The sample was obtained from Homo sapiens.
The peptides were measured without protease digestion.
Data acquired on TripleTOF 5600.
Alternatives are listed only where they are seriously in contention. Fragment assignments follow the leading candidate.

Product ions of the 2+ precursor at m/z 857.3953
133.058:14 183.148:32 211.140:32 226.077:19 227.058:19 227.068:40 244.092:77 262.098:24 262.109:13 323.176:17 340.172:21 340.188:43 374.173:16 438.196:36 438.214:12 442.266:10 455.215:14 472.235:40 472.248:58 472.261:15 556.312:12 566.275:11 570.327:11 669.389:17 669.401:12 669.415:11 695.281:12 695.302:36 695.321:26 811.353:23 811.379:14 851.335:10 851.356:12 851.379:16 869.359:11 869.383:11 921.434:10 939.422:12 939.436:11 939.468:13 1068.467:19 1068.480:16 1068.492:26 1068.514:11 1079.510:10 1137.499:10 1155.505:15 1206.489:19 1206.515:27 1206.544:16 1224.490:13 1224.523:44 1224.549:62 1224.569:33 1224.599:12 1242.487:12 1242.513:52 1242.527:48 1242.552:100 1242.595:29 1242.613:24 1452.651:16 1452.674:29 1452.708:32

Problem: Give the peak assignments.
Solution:
  244.09 y2-H2O
  1242.53 b11
  1224.52 b11-H2O
  340.19 internal PIE
  472.24 y4
  438.20 internal PPQD
  695.30 internal PPQDQE
  1452.67 b13
  262.10 y2
  811.35 b7
  1068.47 b9
  323.18 internal PPQ
  1452.65 y13-NH3
  374.17 b3
  1155.51 b10
  455.22 y4-NH3
  133.06 y1
  939.42 b8
  1137.50 b10-H2O
  921.43 b8-H2O

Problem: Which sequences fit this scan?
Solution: FPEPPQDQESSPIEN (secure)

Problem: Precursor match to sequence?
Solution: Taking 857.3838 as the calculated m/z, the error equals +13.5 ppm.

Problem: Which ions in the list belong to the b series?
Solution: b3, b7, b8, b9, b10, b11 and b13.

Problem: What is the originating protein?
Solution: B-lymphocyte antigen CD20 (MS4A1, P11836), residues 279 to 293.